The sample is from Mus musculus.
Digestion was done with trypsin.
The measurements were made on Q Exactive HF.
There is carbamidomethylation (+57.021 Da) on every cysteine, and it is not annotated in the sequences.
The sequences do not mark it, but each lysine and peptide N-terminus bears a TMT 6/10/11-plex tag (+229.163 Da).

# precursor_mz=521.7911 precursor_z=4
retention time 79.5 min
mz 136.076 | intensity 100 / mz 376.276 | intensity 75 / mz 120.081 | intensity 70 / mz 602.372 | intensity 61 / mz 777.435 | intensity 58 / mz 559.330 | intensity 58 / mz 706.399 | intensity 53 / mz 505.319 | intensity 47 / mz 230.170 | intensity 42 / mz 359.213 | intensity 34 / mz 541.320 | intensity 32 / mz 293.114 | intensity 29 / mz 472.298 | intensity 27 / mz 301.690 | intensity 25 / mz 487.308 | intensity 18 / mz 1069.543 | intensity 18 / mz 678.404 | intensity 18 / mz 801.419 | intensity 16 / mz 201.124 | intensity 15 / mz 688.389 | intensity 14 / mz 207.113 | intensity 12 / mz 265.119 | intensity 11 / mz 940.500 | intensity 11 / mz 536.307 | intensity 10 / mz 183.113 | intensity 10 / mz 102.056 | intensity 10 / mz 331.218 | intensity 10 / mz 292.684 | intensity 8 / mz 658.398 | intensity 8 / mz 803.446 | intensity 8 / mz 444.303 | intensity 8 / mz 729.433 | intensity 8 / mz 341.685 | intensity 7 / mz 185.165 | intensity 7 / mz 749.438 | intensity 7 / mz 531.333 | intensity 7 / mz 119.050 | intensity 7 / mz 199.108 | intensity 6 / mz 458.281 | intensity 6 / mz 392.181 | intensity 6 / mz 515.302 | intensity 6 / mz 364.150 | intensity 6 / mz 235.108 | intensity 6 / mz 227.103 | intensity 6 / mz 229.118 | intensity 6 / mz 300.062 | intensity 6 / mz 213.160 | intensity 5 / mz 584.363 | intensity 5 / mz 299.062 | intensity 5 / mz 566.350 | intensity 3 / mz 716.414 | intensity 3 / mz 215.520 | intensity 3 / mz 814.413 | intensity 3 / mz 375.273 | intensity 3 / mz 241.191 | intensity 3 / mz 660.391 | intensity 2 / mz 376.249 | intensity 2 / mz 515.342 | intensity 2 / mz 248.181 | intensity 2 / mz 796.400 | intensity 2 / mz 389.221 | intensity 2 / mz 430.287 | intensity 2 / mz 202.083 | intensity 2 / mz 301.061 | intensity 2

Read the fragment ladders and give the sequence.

Neutral mass 2083.135 Da (precursor m/z 521.7911, 4+).

We read the y series from the C-terminus, starting from water plus a proton (19.018):
y1 376.276: +357.258 = K(+229.16)
y2 505.319: +129.043 = E
y3 602.372: +97.053 = P
y4 716.414: +114.042 = N
y5 803.446: +87.032 = S
The whole peptide (MH+) lies 1280.70 above the last y ion, matching a stretch of undetermined residues

b ladder from the N-terminus, baseline proton = 1.007:
b1 359.213: +358.206 = E with the terminal +229.16
b2 472.298: +113.085 = L/I
b3 559.330: +87.032 = S
b4 706.399: +147.069 = F
b5 777.435: +71.036 = A
b6 940.500: +163.065 = Y
b7 1069.543: +129.043 = E

The complement of y 803.446 lies 212.16 from b 1069.543: possibly L/I + V

Together the steps give ELSFAYE[gap 212.16]SNPEK, with each open stretch written as its mass. Read L as L or I.

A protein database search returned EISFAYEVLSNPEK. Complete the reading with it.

VL accounts for the 212.16 gap (calc. 212.152).
The whole peptide comes to 2083.124 Da, against 2083.135 measured.

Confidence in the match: 0.99
Peak labels:
| m/z | ion |
|---|---|
| 102.06 | Imm-E |
| 120.08 | Imm-F |
| 136.08 | Imm-Y |
| 183.11 | int. IS-H2O |
| 185.17 | int. VL-CO |
| 199.11 | int. PE-CO |
| 201.12 | int. IS |
| 202.08 | int. SN |
| 207.11 | int. SF-CO |
| 213.16 | int. VL |
| 227.10 | int. PE |
| 229.12 | int. EV |
| 230.17 | cleaved tag |
| 235.11 | int. SF |
| 265.12 | int. YE-CO |
| 292.68 | y3-H2O 2+ |
| 293.11 | int. YE |
| 301.69 | y3 2+ |
| 331.22 | a1 |
| 359.21 | b1 |
| 364.15 | int. AYE |
| 376.28 | y1 |
| 392.18 | int. YEV |
| 444.30 | a2 |
| 472.30 | b2 |
| 487.31 | y2-H2O |
| 505.32 | y2 |
| 531.33 | a3 |
| 541.32 | b3-H2O |
| 559.33 | b3 |
| 584.36 | y3-H2O |
| 602.37 | y3 |
| 678.40 | a4 |
| 688.39 | b4-H2O |
| 706.40 | b4 |
| 716.41 | y4 |
| 749.44 | a5 |
| 777.44 | b5 |
| 803.45 | y5 |
| 940.50 | b6 |
| 1069.54 | b7 |